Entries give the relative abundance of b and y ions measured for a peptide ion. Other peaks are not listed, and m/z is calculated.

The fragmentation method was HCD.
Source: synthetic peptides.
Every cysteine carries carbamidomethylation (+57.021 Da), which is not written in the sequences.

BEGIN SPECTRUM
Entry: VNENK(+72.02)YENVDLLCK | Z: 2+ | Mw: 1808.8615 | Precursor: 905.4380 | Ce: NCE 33
m/e        RA         Annotation
--------------------------------
147.113    81         y1
214.119    100        b2
343.161    59         b3
657.320    50         b5
END SPECTRUM

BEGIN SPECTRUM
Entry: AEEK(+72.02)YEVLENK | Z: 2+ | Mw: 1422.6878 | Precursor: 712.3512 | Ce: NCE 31
m/e        RA         Annotation
--------------------------------
147.113    23         y1
201.087    96         b2
261.156    73         y2
330.130    22         b3
347.158    16         b5 2+
390.198    45         y3
461.214    1          b7 2+
503.282    61         y4
530.246    19         b4
547.790    5          y8 2+
602.351    39         y5
612.311    6          y9 2+
693.309    5          b5
731.393    46         y6
822.352    4          b6
894.457    100        y7
921.420    2          b7
1034.504   2          b8
1094.573   29         y8
1223.615   21         y9
1277.590   1          b10
END SPECTRUM

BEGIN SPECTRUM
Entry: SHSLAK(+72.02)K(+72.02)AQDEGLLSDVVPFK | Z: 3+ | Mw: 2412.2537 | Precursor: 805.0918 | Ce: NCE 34
m/e        RA         Annotation
--------------------------------
147.113    21         y1
225.098    10         b2
294.181    13         y2
295.189    2          y5 2+
312.130    6          b3
391.234    100        y3
425.214    9          b4
448.745    13         b7 2+
484.264    5          b8 2+
490.302    13         y4
496.251    19         b5
589.371    5          y5
605.807    2          b10 2+
696.367    37         b6
698.839    8          b12 2+
704.398    9          y6
755.381    4          b13 2+
791.430    31         y7
811.923    2          b14 2+
896.484    33         b7
904.514    27         y8
967.521    21         b8
1017.598   4          y9
1074.619   17         y10
1095.579   8          b9
1203.662   6          y11
1210.606   5          b10
1318.689   7          y12
1339.649   4          b11
1396.670   12         b12
1446.747   2          y13
1509.754   6          b13
1517.785   3          y14
END SPECTRUM

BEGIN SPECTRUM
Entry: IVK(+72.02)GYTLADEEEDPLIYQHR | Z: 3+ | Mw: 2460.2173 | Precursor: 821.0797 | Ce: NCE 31
m/e        RA         Annotation
--------------------------------
175.119    54         y1
213.160    28         b2
317.184    5          b5 2+
358.696    7          y5 2+
413.276    29         b3
424.250    6          b7 2+
440.236    32         y3
459.768    6          b8 2+
463.764    35         y7 2+
470.297    2          b4
517.282    1          b9 2+
521.277    11         y8 2+
603.300    86         y4
633.361    3          b5
646.324    4          b11 2+
650.320    7          y10 2+
714.841    3          y11 2+
716.384    54         y5
734.408    7          b6
772.355    2          y12 2+
807.873    12         y13 2+
829.468    10         y6
847.492    1          b7
864.415    14         y14 2+
914.939    8          y15 2+
918.529    1          b8
926.521    100        y7
996.471    12         y16 2+
1024.982   13         y17 2+
1033.556   8          b9
1041.548   24         y8
1125.040   18         y18 2+
1162.599   3          b10
1170.590   13         y9
1299.633   10         y10
1428.675   5          y11
1543.702   12         y12
1614.740   9          y13
1632.764   1          b14
1727.823   1          y14
1828.871   1          y15
END SPECTRUM

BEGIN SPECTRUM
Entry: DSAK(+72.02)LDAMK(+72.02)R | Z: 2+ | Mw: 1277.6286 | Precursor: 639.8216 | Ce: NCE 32
m/e        RA         Annotation
--------------------------------
175.119    37         y1
203.066    12         b2
274.103    4          b3
375.235    9          y2
403.215    3          y6 2+
474.219    19         b4
503.273    3          y7 2+
506.276    7          y3
538.792    5          y8 2+
577.313    49         y4
582.308    1          y9 2+
587.304    3          b5
692.340    83         y5
702.330    3          b6
773.368    3          b7
805.424    100        y6
1005.540   17         y7
1076.577   5          y8
END SPECTRUM

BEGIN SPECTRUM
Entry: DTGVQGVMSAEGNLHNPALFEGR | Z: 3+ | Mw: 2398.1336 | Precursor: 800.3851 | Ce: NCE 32
m/e        RA         Annotation
--------------------------------
175.119    43         y1
181.095    25         y3 2+
217.082    34         b2
232.140    35         y2
274.103    98         b3
311.171    1          y5 2+
361.183    24         y3
373.172    39         b4
395.216    13         y7 2+
452.238    7          y8 2+
508.251    27         y4
520.767    7          y9 2+
558.252    14         b6
621.336    13         y5
657.320    11         b7
662.841    15         y12 2+
692.373    11         y6
727.363    5          y13 2+
762.881    14         y14 2+
788.361    1          b8
789.425    100        y7
805.865    3          b16 2+
806.397    67         y15 2+
871.918    57         y16 2+
875.393    2          b9
903.468    80         y8
921.452    11         y17 2+
949.963    47         y18 2+
1013.992   23         y19 2+
1040.527   37         y9
1075.472   2          b11
1092.037   6          y21 2+
1153.611   2          y10
1246.537   1          b13
1267.654   6          y11
1324.676   15         y12
1453.718   5          y13
1611.787   3          y15
END SPECTRUM

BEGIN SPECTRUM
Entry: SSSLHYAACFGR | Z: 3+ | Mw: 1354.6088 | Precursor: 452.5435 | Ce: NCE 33
m/e        RA         Annotation
--------------------------------
175.071    15         b2
175.119    61         y1
232.140    16         y2
379.209    68         y3
491.222    38         y8 2+
512.246    8          b5
539.240    33         y4
591.280    4          y10 2+
610.277    35         y5
634.796    6          y11 2+
681.314    74         y6
746.347    8          b7
844.377    100        y7
981.436    19         y8
END SPECTRUM

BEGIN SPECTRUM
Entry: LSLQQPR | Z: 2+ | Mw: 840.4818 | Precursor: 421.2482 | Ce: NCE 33
m/e        RA         Annotation
--------------------------------
175.119    53         y1
201.123    28         b2
272.172    30         y2
314.207    16         b3
400.230    30         y3
442.266    3          b4
528.289    55         y4
641.373    56         y5
728.405    100        y6
END SPECTRUM

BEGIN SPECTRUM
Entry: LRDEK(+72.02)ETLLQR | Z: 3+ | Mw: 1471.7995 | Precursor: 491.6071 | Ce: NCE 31
m/e        RA         Annotation
--------------------------------
175.119    62         y1
208.634    7          y3 2+
270.192    7          b2
303.178    33         y2
315.700    2          y5 2+
357.693    9          b5 2+
385.219    14         b3
416.262    100        y3
422.214    11         b6 2+
472.738    10         b7 2+
514.262    36         b4
529.346    51         y4
630.393    58         y5
714.378    41         b5
759.436    21         y6
843.421    18         b6
944.468    14         b7
959.552    2          y7
1057.552   2          b8
1170.636   1          b9
END SPECTRUM

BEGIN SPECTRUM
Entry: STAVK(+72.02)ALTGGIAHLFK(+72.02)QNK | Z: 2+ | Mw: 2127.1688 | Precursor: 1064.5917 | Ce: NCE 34
m/e        RA         Annotation
--------------------------------
147.113    16         y1
189.087    7          b2
260.124    75         b3
261.156    30         y2
359.193    51         b4
389.214    19         y3
559.309    34         b5
589.330    42         y4
630.346    30         b6
736.399    57         y5
743.430    8          b7
844.477    6          b8
849.483    40         y6
885.499    8          y15 2+
986.542    52         y7
1057.579   46         y8
1170.663   11         y9
1227.684   39         y10
1284.706   100        y11
1385.754   96         y12
1392.785   11         b14
1498.838   62         y13
1539.853   12         b15
1569.875   67         y14
1769.991   22         y15
END SPECTRUM